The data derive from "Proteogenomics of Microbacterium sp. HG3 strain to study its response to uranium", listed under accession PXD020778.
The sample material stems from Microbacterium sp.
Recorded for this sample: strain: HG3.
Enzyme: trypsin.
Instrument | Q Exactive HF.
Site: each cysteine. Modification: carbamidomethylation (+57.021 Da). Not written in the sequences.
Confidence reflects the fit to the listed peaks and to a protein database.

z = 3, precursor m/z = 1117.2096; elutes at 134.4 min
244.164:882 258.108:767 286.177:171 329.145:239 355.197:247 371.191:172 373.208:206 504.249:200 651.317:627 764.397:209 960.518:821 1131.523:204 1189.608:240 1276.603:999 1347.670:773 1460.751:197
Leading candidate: VVSPSTPNDAYWMIQEAIASNDPVIFMEPK
Probability: 0.90
Also possible: -
Mods: none
Elemental formula: C151H229N35O47S2
Calculated mass: 3348.6047 Da
Matched intensity: 100%
Backbone bonds with an ion: 12 of 29
Neutral mass: 3348.607 Da
Assignments: 244.164 -> y2, 373.208 -> y3, 504.249 -> y4, 651.317 -> y5, 764.397 -> y6, 960.518 -> y8, 1189.608 -> y10, 1276.603 -> y11, 1347.670 -> y12, 1460.751 -> y13, 286.177 -> b3, 1131.523 -> b11, 355.197 -> y3-H2O, 258.108 -> internal QE, 329.145 -> internal QEA, 371.191 -> internal IQE